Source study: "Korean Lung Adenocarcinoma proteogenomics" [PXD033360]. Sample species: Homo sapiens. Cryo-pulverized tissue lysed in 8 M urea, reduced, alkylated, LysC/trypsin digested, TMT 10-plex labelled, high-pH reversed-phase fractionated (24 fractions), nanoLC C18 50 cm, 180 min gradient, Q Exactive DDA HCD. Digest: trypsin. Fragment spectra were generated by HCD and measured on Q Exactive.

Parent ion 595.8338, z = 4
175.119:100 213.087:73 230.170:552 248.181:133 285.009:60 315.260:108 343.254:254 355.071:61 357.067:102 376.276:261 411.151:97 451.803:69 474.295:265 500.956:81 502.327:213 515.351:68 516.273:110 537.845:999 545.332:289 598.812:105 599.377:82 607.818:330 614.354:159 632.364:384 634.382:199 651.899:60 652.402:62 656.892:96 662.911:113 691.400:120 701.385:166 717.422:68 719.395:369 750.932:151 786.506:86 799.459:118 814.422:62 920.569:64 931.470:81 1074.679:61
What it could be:
1) (tmt)-IMASSPDM(ox)DLATVSALRK(tmt) (confidence 90%)
Modified residues: a TMT 6/10/11-plex tag on the N-terminus, oxidation on M8 and a TMT 6/10/11-plex tag on K18; Chemical formula: C96[13C]8H180N24[15N]2O32S2; Monoisotopic mass: 2379.2907 Da; Precursor mass error: +6.4 ppm; Intensity explained: 69%; Cleavages seen: 11 of 17; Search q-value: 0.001; Protein's organism: Homo sapiens; Order not fixed by the main ion series: P6-D7, D9-L10, V13-R17
What each peak is:
376.276: y1
451.803: y6^2+
502.327: y7^2+
1074.679: y8
537.845: y8^2+
651.899: y10^2+
343.254: b1
474.295: b2
545.332: b3
632.364: b4
719.395: b5
931.470: b7
515.351: y2-NH3
786.506: y5-NH3
614.354: b4-H2O
701.385: b5-H2O
315.260: a1
691.400: a5
213.087: int. PD
230.170: tag ion
652.402: y10^2+ isotope